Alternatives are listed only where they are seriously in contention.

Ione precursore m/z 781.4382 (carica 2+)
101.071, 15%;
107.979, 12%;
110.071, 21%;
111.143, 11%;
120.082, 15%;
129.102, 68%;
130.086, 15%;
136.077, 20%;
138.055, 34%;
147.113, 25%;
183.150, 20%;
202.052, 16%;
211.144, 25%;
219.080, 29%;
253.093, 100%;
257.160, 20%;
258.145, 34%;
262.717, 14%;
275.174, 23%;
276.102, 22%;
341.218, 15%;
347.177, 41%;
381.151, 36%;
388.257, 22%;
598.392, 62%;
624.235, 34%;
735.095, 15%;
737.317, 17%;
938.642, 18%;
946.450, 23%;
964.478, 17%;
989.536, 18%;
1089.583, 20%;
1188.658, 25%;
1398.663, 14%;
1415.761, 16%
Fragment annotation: 101.071 imm. Q, 110.071 imm. H, 129.102 y(1)-H2O+, 130.086 y(1)-NH3+, 147.113 y(1)+, 183.150 internal PI-CO, 211.144 internal PI, 253.093 b(2)+, 257.160 y(2)-H2O+, 258.145 y(2)-NH3+, 275.174 y(2)+, 381.151 b(3)+, 388.257 y(3)+, 598.392 y(5)+, 624.235 b(5)+, 737.317 b(6)+, 938.642 y(8)+, 964.478 b(8)+, 1415.761 b(12)+
Interpretation: DHQNEIKVPILQK
Assignment confidence: secure, 99%
Molecular formula: C69H116N20O21 | Calculated monoisotopic mass: 1560.8624 Da | Intensity explained: 63% | Bond coverage: 8 of 12 | Protein match: Uncharacterized protein (H312_01427, A0A059F1T9) | Location: 203-215 | Species: Anncaliia algerae | Residues whose order the peaks leave open: D1-H2, N4-E5, K7-V8, P9-I10

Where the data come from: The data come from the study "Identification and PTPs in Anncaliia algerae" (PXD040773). The sample was taken from Anncaliia algerae. Sample details: material: purified polar tubes from germinated spores; extract: 2.5% SDS extract. Proteolysis: trypsin. Data were collected with HCD fragmentation on Q Exactive HF.